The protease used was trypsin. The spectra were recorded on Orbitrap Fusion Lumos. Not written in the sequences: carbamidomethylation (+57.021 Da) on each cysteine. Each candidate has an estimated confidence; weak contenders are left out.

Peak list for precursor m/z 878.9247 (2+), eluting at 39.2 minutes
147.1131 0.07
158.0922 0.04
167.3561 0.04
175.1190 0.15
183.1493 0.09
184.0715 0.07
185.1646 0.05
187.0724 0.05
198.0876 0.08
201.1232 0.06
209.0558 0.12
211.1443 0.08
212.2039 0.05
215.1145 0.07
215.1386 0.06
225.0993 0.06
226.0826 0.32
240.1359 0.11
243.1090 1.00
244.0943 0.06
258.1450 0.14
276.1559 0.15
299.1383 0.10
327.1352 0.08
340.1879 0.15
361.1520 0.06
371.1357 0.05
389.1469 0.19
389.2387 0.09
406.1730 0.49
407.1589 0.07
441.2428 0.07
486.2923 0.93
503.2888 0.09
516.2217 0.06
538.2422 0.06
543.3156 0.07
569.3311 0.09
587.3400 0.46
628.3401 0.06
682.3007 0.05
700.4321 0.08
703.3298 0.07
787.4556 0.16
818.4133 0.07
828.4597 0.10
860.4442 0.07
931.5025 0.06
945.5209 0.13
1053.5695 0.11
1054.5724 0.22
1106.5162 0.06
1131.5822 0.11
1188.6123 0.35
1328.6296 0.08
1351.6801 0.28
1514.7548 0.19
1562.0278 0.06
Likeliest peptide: NQYYGGESASITPLEK
Confidence: 0.99
Could also be: none in contention
Precursor error: +1.9 ppm
Residues whose order the peaks leave open: N1-Q2, G6-E7, S8-A9, S10-I11
Peak annotations:
ion	m/z
b2	243.11
y4	486.29
b3	406.17
y5	587.34
y12	1188.61
b2-NH3	226.08
y13	1351.68
b3-NH3	389.15
y7	787.46
internal PLE	340.19
y2	276.16
y2-H2O	258.15
y9	945.52
y11	1131.58
internal YY-CO	299.14
y5-H2O	569.33
internal PL-CO	183.15
y3	389.24
internal PL	211.14
internal YY	327.14
internal YGGE	407.16
a2	215.11
y1	147.11
internal IT	215.14
b2-H2O	225.10
internal GGE	244.09
internal SI	201.12
internal GE	187.07